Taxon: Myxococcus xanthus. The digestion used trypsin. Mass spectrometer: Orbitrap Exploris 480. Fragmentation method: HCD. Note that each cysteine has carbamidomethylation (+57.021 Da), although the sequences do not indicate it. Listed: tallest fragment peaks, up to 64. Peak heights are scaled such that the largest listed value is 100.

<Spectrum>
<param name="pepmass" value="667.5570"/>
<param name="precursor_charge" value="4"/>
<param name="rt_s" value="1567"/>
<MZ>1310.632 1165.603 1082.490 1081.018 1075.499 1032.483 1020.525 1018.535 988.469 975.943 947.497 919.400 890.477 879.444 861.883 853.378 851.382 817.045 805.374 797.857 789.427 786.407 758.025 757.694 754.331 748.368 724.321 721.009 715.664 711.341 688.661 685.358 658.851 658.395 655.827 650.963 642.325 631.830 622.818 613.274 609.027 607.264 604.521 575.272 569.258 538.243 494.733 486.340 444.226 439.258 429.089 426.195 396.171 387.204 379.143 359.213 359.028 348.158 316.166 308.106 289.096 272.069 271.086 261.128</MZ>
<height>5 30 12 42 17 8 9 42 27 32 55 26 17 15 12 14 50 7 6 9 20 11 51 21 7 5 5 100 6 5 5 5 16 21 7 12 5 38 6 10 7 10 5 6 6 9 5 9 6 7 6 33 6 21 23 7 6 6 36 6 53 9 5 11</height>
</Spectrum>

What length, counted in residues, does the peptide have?
The peptide has 22 residues.

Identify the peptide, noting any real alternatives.
AFCQPIIDQFDKESHPFNCSAR - confident

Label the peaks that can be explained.
289.096 is int. CQ; 308.106 is int. FC; 316.166 is y3-NH3; 379.143 is b3; 426.195 is y7^2+; 439.258 is int. PIID; 494.733 is y8^2+; 538.243 is y9^2+; 607.264 is y5; 613.274 is y15^3+; 650.963 is y16^3+; 688.661 is y17^3+; 721.009 is y18^3+; 724.321 is y12^2+; 754.331 is y6; 797.857 is y13^2+; 817.045 is y20^3+; 851.382 is y7; 853.378 is y14-NH3^2+; 861.883 is y14^2+; 919.400 is y15^2+; 975.943 is y16^2+; 1032.483 is y17^2+; 1081.018 is y18^2+
Probably mixed in: APFAGTMGDVLVR [z=2] - 387.204 is b4; 444.226 is b5; 486.340 is y4; 789.427 is y7; 890.477 is y8; 947.497 is y9; 1018.535 is y10; 1165.603 is y11